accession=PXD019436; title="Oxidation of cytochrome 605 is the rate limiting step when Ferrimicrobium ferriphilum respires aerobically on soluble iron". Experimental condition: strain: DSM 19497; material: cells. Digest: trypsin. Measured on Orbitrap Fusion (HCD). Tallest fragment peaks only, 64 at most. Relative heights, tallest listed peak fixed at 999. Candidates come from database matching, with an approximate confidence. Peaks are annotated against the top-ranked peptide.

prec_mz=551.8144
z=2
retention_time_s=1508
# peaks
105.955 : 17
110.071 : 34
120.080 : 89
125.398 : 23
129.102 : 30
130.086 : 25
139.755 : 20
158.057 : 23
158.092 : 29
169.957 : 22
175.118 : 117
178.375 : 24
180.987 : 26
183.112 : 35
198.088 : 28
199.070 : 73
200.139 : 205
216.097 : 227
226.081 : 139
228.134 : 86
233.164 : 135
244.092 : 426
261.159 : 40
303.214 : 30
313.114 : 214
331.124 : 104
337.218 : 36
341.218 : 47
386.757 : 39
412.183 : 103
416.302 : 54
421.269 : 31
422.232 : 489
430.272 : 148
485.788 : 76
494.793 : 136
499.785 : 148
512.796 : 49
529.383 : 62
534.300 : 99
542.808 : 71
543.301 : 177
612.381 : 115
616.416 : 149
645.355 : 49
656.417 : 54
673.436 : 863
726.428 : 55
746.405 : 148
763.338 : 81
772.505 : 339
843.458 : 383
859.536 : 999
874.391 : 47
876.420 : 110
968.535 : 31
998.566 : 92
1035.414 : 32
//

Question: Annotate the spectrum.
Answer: 175.118 (y1 +R) | 303.214 (y2 +K) | 416.302 (y3 +L) | 529.383 (y4 +I) | 616.416 (y5 +S) | 673.436 (y6 +G) | 337.218 (y6 2+) | 772.505 (y7 +V) | 386.757 (y7 2+) | 859.536 (y8 +S) | 430.272 (y8 2+) | 494.793 (y9 2+ +E) | 244.092 (b2 +NE) | 331.124 (b3 +S) | 158.092 (y1-NH3) | 421.269 (y8-H2O 2+) | 485.788 (y9-H2O 2+) | 226.081 (b2-H2O) | 313.114 (b3-H2O) | 412.183 (b4-H2O) | 216.097 (a2) | 542.808 (parent-H2O 2+) | 543.301 (parent-NH3 2+)

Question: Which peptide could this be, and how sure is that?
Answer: NESVGSILKR
Estimated confidence: 0.99

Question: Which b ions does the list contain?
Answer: b2 and b3.

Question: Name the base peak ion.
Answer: m/z 859.536 = y8; the last 8 residues (SVGSILKR), charge 1+.